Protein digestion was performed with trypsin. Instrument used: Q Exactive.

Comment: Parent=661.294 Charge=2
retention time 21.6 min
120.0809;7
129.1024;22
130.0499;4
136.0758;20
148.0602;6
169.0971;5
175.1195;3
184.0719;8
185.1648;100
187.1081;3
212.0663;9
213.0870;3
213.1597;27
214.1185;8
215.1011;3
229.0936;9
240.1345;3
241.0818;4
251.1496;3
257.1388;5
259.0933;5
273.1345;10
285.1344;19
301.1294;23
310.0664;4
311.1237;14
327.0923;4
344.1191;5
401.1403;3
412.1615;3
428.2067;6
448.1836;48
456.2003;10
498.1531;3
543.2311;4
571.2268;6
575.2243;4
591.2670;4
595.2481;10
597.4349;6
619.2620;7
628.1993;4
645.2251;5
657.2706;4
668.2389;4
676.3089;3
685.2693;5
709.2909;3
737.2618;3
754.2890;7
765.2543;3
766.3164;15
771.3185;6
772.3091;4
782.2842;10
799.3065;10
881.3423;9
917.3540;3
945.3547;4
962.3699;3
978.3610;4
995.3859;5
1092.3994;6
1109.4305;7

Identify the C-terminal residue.
Glutamate (E)

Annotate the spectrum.
148.0602 y1 +E, 311.1237 y2 +Y, 448.1836 y3 +H, 595.2481 y4 +F, 709.2909 y5 +N, 766.3164 y6 +G, 881.3423 y7 +D, 995.3859 y8 +N, 1109.4305 y9 +N, 213.1597 b2 +IV, 130.0499 y1-H2O, 978.3610 y8-NH3, 1092.3994 y9-NH3, 185.1648 a2, 214.1185 int. VN, 229.0936 int. NN, 257.1388 int. FH-CO, 273.1345 int. HY-CO, 285.1344 int. FH, 301.1294 int. HY, 344.1191 int. NND, 401.1403 int. NNDG, 456.2003 int. GNFH, 120.0809 imm F, 136.0758 imm Y

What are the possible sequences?
IVNNDGNFHYE
ID confidence: secure, 99%
Not ruled out: n/a